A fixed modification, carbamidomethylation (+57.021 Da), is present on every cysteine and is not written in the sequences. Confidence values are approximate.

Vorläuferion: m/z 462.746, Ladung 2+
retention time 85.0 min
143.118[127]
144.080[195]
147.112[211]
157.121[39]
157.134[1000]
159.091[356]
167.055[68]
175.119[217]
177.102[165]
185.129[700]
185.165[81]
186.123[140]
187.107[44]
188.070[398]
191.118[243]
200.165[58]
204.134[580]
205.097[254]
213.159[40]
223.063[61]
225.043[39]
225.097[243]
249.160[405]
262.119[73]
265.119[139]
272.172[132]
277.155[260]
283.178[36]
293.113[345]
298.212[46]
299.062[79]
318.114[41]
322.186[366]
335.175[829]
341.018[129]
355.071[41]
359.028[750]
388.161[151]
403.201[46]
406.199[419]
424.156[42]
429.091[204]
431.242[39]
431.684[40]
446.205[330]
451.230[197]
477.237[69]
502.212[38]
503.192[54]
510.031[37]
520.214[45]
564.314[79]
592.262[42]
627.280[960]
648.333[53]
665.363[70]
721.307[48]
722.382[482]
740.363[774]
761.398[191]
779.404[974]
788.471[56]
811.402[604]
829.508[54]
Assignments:
147.112: y1
157.134: a2
185.129: b2
186.123: y2-18
187.107: y2-17
204.134: y2
249.160: int. LY-28
265.119: int. YE-28
277.155: int. LY
293.113: int. YE
298.212: b3
318.114: int. EMG
335.175: y3
406.199: int. LYE
424.156: int. YEM
446.205: y4-18
477.237: int. ALYE
627.280: y5
740.363: y6
811.402: y7
Possible identities:
- LALYEMGK | near certain, 99%
Modified residues: none
Cleavages seen: 6 of 7
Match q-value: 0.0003
Stretches of unproven order: Y4-E5

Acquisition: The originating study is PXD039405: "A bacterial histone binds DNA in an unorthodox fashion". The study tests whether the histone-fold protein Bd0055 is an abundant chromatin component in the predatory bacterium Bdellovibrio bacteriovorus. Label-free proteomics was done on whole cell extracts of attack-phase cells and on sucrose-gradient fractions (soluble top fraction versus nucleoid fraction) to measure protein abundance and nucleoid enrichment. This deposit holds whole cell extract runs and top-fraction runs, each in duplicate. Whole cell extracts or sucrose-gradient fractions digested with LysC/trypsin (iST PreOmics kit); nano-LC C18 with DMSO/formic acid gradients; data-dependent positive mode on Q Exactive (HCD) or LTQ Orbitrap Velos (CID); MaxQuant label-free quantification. Sample conditions: organism: Bdellovibrio bacteriovorus; material: cells; extract: whole cell extract; method: Q Exactive, HCD, 120 min gradient. Peptides were produced with trypsin as the protease. Frag. method: HCD.